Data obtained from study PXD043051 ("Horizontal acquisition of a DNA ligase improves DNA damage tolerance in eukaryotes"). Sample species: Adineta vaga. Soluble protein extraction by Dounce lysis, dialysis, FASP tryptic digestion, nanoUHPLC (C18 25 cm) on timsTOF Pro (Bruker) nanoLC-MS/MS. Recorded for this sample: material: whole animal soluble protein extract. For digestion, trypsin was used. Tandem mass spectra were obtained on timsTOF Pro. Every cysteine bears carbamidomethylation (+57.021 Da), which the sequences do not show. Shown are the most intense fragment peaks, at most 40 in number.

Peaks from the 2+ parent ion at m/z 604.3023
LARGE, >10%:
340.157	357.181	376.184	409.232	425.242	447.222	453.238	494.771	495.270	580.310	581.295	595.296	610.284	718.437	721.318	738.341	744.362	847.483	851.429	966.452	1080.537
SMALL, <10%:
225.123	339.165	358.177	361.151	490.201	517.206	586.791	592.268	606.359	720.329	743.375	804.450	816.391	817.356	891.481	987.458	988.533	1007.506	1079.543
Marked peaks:
mz,ion
376.184,y4
447.222,y5 +A
610.284,y6 +Y
738.341,y7 +Q
851.429,y8 +L
966.452,y9 +D
1079.543,y10 +L
357.181,b3 +QLD
358.177,y4-H2O
592.268,y6-H2O
720.329,y7-H2O
721.318,y7-NH3
225.123,b2-NH3
339.165,b3-H2O
340.157,b3-NH3
453.238,b4-NH3
580.310,b5-H2O
581.295,b5-NH3
743.375,b6-H2O
744.362,b6-NH3
595.296,p-H2O++
Suggested sequence: QLDLQYAGDGK (0.99)
Modified residues: none
Elemental formula: C52H82N14O19
Error: +1.6 ppm
Explained intensity: 76%
Bond coverage: 7 of 10
Neutral mass: 1206.590 Da